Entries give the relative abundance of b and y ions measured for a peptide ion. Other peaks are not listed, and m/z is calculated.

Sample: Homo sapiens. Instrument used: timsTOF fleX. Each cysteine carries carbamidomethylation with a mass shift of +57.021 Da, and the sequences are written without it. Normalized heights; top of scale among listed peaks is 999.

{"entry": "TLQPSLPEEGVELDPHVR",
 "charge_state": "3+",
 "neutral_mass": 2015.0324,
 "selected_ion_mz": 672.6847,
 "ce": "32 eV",
 "productMz": [688.8439, 368.7086, 508.2990, 343.1976, 511.2749, 837.4283, 737.4192, 1052.5259, 865.4526, 788.9019, 1279.6277, 623.3260, 575.7962, 1150.5851, 736.4100, 1376.6804, 1021.5425],
 "height": [999, 867, 852, 779, 727, 521, 514, 492, 485, 433, 411, 389, 375, 338, 309, 287, 272],
 "assignment": ["y(12)++", "y(6)++", "y(4)", "b(3)", "y(9)++", "y(15)++", "b(7)", "b(10)", "y(7)", "y(14)++", "y(11)", "y(5)", "y(10)++", "y(10)", "y(6)", "y(12)", "y(9)"]}

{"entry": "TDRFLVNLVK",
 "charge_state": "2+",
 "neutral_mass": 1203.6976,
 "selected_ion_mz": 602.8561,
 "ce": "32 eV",
 "productMz": [846.4468, 959.5309, 685.4607, 633.3355, 1058.5994, 373.1830, 473.3082, 246.1812, 732.4039, 832.5291, 520.2514],
 "height": [999, 861, 746, 731, 731, 709, 673, 543, 543, 442, 326],
 "assignment": ["b(7)", "b(8)", "y(6)", "b(5)", "b(9)", "b(3)", "y(4)", "y(2)", "b(6)", "y(7)", "b(4)"]}

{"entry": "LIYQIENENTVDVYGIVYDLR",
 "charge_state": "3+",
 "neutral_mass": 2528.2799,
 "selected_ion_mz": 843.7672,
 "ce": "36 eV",
 "productMz": [998.5306, 835.4672, 288.2030, 390.2387, 1212.6260, 1317.6685, 874.4669, 499.7689, 1117.5524, 760.4240, 518.2973, 1218.6001, 665.3617, 778.4457, 1531.7639, 631.3813, 1003.5095, 566.2933, 1432.6954, 1412.7421, 1097.5990, 1311.6943],
 "height": [999, 719, 428, 428, 418, 403, 372, 362, 362, 347, 341, 341, 321, 321, 296, 275, 265, 240, 214, 173, 138, 133],
 "assignment": ["y(8)", "y(7)", "y(2)", "b(3)", "y(10)", "b(11)", "b(7)", "y(8)++", "b(9)", "b(6)", "b(4)", "b(10)", "y(5)", "y(6)", "b(13)", "b(5)", "b(8)", "y(4)", "b(12)", "y(12)", "y(9)", "y(11)"]}

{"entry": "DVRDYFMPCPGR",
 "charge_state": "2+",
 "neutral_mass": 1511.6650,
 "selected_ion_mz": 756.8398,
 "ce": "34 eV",
 "productMz": [1027.4489, 486.2307, 586.2766, 329.1932, 371.2037, 864.3855, 927.4029, 717.3171, 649.2940, 1184.4863, 796.3624, 1142.4757],
 "height": [999, 848, 486, 432, 373, 356, 356, 351, 297, 232, 146, 130],
 "assignment": ["y(8)", "b(4)", "y(5)", "y(3)", "b(3)", "y(7)", "b(7)", "y(6)", "b(5)", "b(9)", "b(6)", "y(9)"]}

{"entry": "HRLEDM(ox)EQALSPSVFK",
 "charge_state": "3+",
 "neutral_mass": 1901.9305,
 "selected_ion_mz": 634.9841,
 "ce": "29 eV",
 "productMz": [528.2324, 755.8514, 563.7509, 626.8157, 848.4876, 927.3989, 399.6818, 663.8090, 777.4505, 464.2031, 651.3209, 664.3665, 620.2930, 805.3925, 577.3344, 294.1812, 805.3856, 878.9198, 976.5462, 1055.4575, 1105.5887, 393.2496, 798.3563, 1239.5786],
 "height": [999, 777, 738, 718, 692, 659, 653, 581, 581, 542, 536, 529, 509, 509, 470, 444, 405, 405, 359, 340, 340, 313, 255, 163],
 "assignment": ["b(8)++", "b(13)++", "b(9)++", "y(11)++", "y(8)", "b(7)", "b(6)++", "b(11)++", "y(7)", "b(7)++", "b(5)", "y(6)", "b(10)++", "y(14)++", "y(5)", "y(2)", "b(14)++", "b(15)++", "y(9)", "b(8)", "y(10)", "y(3)", "b(6)", "b(10)"]}

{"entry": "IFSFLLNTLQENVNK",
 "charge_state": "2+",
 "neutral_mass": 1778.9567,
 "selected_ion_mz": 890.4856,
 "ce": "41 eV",
 "productMz": [1172.6270, 1059.5430, 348.1918, 608.3442, 1432.7794, 1177.6616, 603.3097, 721.4283, 1306.7042, 495.2602, 945.5000, 1285.7111, 936.5189, 1049.6030, 731.3682, 844.4523, 835.4713, 474.2671],
 "height": [999, 865, 847, 820, 767, 598, 589, 562, 553, 518, 455, 455, 392, 375, 294, 285, 268, 98],
 "assignment": ["y(10)", "y(9)", "b(3)", "b(5)", "y(12)", "b(10)", "y(5)", "b(6)", "b(11)", "b(4)", "y(8)", "y(11)", "b(8)", "b(9)", "y(6)", "y(7)", "b(7)", "y(4)"]}

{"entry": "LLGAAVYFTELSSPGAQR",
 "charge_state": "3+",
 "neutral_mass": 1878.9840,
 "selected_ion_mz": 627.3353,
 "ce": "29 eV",
 "productMz": [678.3331, 615.3209, 702.3529, 944.4796, 835.4713, 528.2889, 374.2146, 815.4370, 355.2340, 431.2361, 1192.5957, 525.3395, 688.4028, 1065.5615, 936.5189, 426.2711, 284.1969],
 "height": [999, 800, 782, 626, 596, 578, 559, 530, 488, 433, 427, 343, 331, 295, 289, 223, 60],
 "assignment": ["y(12)++", "y(6)", "y(7)", "y(9)", "b(8)", "y(5)", "y(3)", "y(8)", "b(4)", "y(4)", "y(11)", "b(6)", "b(7)", "b(10)", "b(9)", "b(5)", "b(3)"]}